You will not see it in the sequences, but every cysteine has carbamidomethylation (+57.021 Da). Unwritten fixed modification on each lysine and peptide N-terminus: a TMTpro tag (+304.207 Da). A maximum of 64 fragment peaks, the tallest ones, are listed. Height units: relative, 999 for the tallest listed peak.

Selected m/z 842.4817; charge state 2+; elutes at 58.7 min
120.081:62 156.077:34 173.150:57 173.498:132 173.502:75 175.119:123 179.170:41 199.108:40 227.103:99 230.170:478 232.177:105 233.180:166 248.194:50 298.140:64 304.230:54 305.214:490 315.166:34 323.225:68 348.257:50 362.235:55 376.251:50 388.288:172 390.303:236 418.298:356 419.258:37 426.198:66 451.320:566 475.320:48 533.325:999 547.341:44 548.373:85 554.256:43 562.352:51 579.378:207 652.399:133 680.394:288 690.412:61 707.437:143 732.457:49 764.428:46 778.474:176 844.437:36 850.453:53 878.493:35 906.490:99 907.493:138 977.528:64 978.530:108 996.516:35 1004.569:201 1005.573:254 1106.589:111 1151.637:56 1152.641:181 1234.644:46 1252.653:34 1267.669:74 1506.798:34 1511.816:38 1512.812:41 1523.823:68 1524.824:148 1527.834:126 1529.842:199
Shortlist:
1. LDFPEAQQK	99%
Mods: only the fixed ones
Calculated monoisotopic mass: 1682.9489 Da
Error: -0.0 ppm
Bond coverage: 7 of 8
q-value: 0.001
Observed mass: 1682.949 Da
Assignments:
* 120.08 = imm. F
* 199.11 = int PE-CO
* 227.10 = int PE
* 298.14 = int PEA
* 305.21 = whole tag
* 390.30 = a1
* 418.30 = b1
* 426.20 = int PEAQ
* 451.32 = y1
* 533.33 = b2
* 554.26 = int PEAQQ
* 562.35 = y2-NH3
* 579.38 = y2
* 652.40 = a3
* 680.39 = b3
* 690.41 = y3-NH3
* 707.44 = y3
* 778.47 = y4
* 878.49 = a5
* 906.49 = b5
* 977.53 = b6
* 1004.57 = y6
* 1005.57 = y6 iso1
* 1151.64 = y7

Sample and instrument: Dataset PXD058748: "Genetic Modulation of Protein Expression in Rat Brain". Organism(s): Rattus norvegicus. Cleaved with trypsin. Fragmentation by HCD; spectra measured on Orbitrap Fusion.